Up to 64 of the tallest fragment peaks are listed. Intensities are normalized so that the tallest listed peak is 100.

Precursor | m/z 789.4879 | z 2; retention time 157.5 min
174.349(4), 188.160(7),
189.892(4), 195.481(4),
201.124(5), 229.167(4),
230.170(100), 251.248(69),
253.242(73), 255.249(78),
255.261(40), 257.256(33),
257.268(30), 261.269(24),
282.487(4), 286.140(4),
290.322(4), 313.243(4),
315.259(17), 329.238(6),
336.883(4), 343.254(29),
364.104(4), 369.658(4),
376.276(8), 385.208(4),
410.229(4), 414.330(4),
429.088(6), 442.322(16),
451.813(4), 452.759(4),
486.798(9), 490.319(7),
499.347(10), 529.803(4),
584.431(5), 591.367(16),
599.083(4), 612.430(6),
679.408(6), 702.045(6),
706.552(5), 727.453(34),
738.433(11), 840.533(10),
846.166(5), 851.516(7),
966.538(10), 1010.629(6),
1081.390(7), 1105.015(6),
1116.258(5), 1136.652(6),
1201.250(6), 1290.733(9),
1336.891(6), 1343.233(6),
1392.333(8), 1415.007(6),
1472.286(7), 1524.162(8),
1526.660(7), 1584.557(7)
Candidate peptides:
1) [TMT6plex]-LVGIDIFTNK[TMT6plex], firm
Modified residues: a TMT 6/10/11-plex tag on the N-terminus and a TMT 6/10/11-plex tag on K10
Elemental formula: C68[13C]8H126N14[15N]2O19
Calculated mass: 1576.9594 Da
Precursor mass error: +1.2 ppm
Intensity explained: 35%
Bonds covered: 9 of 9
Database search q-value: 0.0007
From protein: Eukaryotic translation initiation factor 5A (A0A3Q2D3X4)
Organism: Cyprinodon variegatus
Cleavage: one end was not made by the enzyme
Assignments: intact tag = 230.170; int GID = 286.140; a1+ = 315.259; b1+ = 343.254; y1+ = 376.276; int VGID = 385.208; a2+ = 414.330; b2+ = 442.322; y2+ = 490.319; b3+ = 499.347; a4+ = 584.431; y3+ = 591.367; b4+ = 612.430; b5+ = 727.453; y4+ = 738.433; b6+ = 840.533; y5+ = 851.516; y6+ = 966.538; y8+ = 1136.652

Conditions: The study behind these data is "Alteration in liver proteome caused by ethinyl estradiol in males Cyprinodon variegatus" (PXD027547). The material is from Cyprinodon variegatus. Sample details: run type: fraction series; material: liver; sex: male; TMT mix: 5 ethinyl estradiol 100 ng/L pools and 5 solvent control (DMSO) pools; time: 7 days exposure. The digest was prepared with trypsin. MS/MS acquired on LTQ Orbitrap Elite.